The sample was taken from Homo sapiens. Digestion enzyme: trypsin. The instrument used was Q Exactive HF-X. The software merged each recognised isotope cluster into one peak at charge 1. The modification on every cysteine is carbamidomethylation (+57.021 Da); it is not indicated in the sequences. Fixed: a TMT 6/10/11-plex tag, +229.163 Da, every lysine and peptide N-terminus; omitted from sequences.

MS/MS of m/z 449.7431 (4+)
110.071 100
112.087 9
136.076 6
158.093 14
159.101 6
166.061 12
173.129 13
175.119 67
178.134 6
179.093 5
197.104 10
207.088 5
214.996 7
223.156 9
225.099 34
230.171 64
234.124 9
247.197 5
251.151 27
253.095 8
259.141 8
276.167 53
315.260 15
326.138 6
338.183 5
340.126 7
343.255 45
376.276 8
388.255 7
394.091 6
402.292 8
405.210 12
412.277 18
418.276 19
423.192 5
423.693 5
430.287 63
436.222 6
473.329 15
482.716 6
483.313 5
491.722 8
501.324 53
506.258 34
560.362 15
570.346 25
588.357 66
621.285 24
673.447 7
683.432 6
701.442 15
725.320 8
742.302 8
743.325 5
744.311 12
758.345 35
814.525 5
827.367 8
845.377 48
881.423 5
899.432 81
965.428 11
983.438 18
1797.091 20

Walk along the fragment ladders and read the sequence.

Precursor (4+) at m/z 449.7431: neutral mass 1794.943 Da.

From a start of water plus a proton (19.018), the y ions read from the C-terminal end:
y1 175.119: +156.101 = R
y2 276.167: +101.048 = T
y3 405.210: +129.043 = E
y4 506.258: +101.048 = T
y5 621.285: +115.027 = D
y6 758.345: +137.060 = H
y7 845.377: +87.032 = S
Interval from the last y ion to the full peptide (MH+): 950.57 = a gap of unknown composition

b ions read from the N-terminal end; the starting point is a proton (1.007):
b1 343.255: +342.248 = L/I with the terminal +229.16
b2 430.287: +87.032 = S
b3 501.324: +71.037 = A
b4 588.357: +87.033 = S
b5 701.442: +113.085 = L/I
b6 814.525: +113.083 = L/I

Across the two ladders, b 814.525 to the complement of y 845.377: 137.06 = H

Peptide match LSASLLHSHDTETR; calc. mass 1794.943 Da. The mass differences alone cannot distinguish L from I.

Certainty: firm, 99%
Interpreted peaks:
110.071,imm H
112.087,imm R-NH3
158.093,y1-NH3
175.119,y1
197.104,HS-CO internal
207.088,HS-H2O internal
223.156,LH-CO internal
225.099,HS internal
230.171,whole tag
251.151,LH internal
253.095,HD internal
259.141,y2-NH3
276.167,y2
315.260,a1
338.183,LHS internal
340.126,SHD internal
343.255,b1
402.292,a2
405.210,y3
412.277,b2-H2O
423.192,y7^2
423.693,y7^2 iso1
430.287,b2
473.329,a3
482.716,y8-H2O^2
483.313,b3-H2O
491.722,y8^2
501.324,b3
506.258,y4
560.362,a4
570.346,b4-H2O
588.357,b4
621.285,y5
673.447,a5
683.432,b5-H2O
701.442,b5
758.345,y6
814.525,b6
827.367,y7-H2O
845.377,y7